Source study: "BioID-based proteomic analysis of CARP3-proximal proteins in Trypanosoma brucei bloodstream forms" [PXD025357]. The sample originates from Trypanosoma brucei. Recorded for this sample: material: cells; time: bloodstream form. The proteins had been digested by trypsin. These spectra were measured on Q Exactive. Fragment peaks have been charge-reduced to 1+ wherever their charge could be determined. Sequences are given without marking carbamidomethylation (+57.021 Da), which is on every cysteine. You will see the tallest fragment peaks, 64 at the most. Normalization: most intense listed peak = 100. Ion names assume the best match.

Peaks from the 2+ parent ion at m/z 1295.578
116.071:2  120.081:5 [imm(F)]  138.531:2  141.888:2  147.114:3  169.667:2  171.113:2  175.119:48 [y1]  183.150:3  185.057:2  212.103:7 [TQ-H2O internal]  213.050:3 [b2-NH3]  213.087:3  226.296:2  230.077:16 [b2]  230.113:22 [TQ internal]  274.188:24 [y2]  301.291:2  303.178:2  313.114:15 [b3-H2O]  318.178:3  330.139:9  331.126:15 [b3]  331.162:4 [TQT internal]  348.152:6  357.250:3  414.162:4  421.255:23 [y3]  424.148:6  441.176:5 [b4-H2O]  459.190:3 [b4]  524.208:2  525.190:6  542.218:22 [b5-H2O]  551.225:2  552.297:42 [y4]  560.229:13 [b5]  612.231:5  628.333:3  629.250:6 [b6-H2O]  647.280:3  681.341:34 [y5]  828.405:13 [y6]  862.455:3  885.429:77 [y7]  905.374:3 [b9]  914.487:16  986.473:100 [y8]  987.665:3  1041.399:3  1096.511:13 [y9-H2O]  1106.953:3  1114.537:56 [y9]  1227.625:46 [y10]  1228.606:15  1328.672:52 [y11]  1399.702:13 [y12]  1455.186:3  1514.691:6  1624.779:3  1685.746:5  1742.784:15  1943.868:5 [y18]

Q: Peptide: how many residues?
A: 24 amino acid residues.

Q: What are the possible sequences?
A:
1) DNTQTSSNGGNDATLQTGFEMFVR - 99%

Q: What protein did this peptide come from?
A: Uncharacterized protein (Tb03.48K5.60, Q582S6), residues 46 to 69.

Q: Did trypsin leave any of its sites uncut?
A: Count: 0.